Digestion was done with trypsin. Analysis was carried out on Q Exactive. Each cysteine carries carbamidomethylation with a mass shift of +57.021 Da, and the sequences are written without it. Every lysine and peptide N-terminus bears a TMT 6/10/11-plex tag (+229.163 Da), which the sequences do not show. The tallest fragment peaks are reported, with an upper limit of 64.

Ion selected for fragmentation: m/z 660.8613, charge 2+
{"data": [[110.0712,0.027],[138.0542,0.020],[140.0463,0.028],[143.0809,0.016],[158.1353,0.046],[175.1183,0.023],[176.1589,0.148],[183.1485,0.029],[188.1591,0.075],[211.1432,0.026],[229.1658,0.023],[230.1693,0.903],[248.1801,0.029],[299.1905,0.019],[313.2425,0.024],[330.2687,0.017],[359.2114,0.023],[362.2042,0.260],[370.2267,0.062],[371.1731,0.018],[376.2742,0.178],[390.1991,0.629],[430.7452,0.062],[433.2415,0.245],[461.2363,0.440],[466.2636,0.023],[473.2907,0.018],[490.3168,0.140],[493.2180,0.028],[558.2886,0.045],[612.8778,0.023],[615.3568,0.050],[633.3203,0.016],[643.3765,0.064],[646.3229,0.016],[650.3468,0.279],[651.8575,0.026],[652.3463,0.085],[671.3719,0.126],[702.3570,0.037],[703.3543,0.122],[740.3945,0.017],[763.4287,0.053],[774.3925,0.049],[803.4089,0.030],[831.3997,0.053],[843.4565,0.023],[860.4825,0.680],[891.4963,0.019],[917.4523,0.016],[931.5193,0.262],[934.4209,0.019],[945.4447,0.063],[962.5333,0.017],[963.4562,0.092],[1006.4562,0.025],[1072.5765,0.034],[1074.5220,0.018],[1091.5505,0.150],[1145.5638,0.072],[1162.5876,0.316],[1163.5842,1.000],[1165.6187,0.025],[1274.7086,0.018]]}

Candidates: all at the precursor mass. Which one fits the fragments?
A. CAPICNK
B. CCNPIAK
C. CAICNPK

A, i.e. CAPICNK. b and y ions that find a matching peak: 14 for A, 5 for B and 8 for C.

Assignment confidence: 99%
Fragment matches: 183.15 is int PI-CO; 211.14 is int PI; 230.17 is whole tag; 362.20 is a1; 371.17 is int PIC; 376.27 is y1; 390.20 is b1; 430.75 is y5²⁺; 433.24 is a2; 461.24 is b2; 466.26 is y6²⁺; 473.29 is y2-NH3; 490.32 is y2; 558.29 is b3; 633.32 is y3-NH3; 643.38 is a4; 650.35 is y3; 651.86 is precursor-H2O²⁺; 652.35 is precursor-NH3²⁺; 671.37 is b4; 763.43 is y4; 803.41 is a5; 831.40 is b5; 843.46 is y5-NH3; 860.48 is y5; 917.45 is a6; 931.52 is y6; 945.44 is b6